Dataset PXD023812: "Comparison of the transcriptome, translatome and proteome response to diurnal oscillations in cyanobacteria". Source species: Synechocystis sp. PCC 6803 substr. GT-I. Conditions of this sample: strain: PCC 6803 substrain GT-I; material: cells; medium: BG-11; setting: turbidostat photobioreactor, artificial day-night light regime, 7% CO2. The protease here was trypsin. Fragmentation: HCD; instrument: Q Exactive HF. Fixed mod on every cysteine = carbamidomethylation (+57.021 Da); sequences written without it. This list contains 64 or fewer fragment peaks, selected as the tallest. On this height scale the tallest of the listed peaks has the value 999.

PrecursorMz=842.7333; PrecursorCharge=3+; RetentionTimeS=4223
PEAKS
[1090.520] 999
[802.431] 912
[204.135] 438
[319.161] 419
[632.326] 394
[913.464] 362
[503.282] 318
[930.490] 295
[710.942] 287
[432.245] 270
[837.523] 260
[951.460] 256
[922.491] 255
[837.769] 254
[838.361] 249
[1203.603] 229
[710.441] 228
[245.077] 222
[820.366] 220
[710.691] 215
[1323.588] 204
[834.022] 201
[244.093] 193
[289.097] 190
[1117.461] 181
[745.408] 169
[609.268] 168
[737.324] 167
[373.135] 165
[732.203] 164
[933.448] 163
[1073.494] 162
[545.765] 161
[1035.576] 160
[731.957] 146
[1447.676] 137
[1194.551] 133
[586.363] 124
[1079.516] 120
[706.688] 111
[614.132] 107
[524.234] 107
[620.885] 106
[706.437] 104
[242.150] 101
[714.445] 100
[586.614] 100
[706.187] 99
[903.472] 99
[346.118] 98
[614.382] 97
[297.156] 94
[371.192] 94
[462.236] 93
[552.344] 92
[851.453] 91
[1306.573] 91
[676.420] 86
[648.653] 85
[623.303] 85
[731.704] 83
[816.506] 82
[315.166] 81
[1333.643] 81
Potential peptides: {"VSQFM[Oxidation]QTLQDEICQGLEALDGK": "confident"}
Formula: C106H172N28O39S2 | Intensity explained: 65% | Bonds covered: 17 of 21 | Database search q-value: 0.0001 | Source protein: Oxygen-dependent coproporphyrinogen-III oxidase (hemF, P72848) | Location: 24-45 | Observed mass: 2525.178 Da | Order not shown by the fragments: V1-Q3, T7-L8, G21-K22
Ion assignments:
204.135  y(2)+
242.150  LQ internal
244.093  QD internal
245.077  DE internal
289.097  CQ internal
297.156  b(3)-H2O+
315.166  b(3)+
319.161  y(3)+
346.118  CQG internal
371.192  GLEA internal
373.135  QDE internal
432.245  y(4)+
462.236  b(4)+
503.282  y(5)+
545.765  y(10)++
609.268  b(5)+
632.326  y(6)+
737.324  b(6)+
745.408  y(7)+
802.431  y(8)+
820.366  b(7)-H2O+
913.464  y(9)-NH3+
930.490  y(9)+
933.448  b(8)-H2O+
951.460  b(8)+
1073.494  y(10)-NH3+
1079.516  b(9)+
1090.520  y(10)+
1194.551  b(10)+
1203.603  y(11)+
1306.573  b(11)-NH3+
1323.588  b(11)+
1447.676  y(13)+